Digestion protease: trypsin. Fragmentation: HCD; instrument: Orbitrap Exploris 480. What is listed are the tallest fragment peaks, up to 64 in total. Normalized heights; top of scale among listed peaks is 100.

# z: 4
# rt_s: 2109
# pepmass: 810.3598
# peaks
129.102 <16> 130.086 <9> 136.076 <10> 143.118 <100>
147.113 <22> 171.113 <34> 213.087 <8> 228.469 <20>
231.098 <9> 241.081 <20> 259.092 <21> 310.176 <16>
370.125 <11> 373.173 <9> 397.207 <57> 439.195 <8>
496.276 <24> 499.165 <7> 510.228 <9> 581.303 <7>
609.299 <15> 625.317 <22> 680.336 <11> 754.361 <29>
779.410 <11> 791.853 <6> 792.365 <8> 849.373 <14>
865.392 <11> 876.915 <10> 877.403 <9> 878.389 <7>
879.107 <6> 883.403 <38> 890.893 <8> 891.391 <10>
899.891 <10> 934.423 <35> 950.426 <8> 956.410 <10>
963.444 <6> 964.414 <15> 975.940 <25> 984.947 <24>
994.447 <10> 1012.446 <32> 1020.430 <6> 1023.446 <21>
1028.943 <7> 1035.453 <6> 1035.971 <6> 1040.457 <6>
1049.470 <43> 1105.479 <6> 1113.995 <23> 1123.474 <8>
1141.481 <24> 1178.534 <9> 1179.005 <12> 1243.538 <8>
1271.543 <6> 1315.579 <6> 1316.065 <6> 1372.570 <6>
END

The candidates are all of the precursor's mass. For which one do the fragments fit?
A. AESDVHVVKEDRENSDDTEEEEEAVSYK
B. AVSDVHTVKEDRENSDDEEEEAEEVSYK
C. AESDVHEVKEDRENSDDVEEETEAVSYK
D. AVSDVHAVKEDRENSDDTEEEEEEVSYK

D, that is, AVSDVHAVKEDRENSDDTEEEEEEVSYK. Count of matched b and y ions: 6 for A, 12 for B, 5 for C and 20 for D.

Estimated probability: 99%
Fragment ions:
mz,ion
147.113,y1
310.176,y2
397.207,y3
496.276,y4
625.317,y5
754.361,y6
883.403,y7
1012.446,y8
1141.481,y9
1023.446,y26+++
171.113,b2
373.173,b4
609.299,b6
680.336,b7
779.410,b8
876.915,b16++
934.423,b17++
984.947,b18++
1049.470,b19++
1113.995,b20++
129.102,y1-H2O
130.086,y1-NH3
865.392,y7-H2O
1123.474,y9-H2O
1271.543,y21-NH3++
975.940,b18-H2O++
1040.457,b19-H2O++
1105.479,b20-NH3++
143.118,a2
581.303,a6
213.087,internal TE-H2O
231.098,internal TE
241.081,internal EE-H2O
259.092,internal EE
439.195,internal SDVH
136.076,imm Y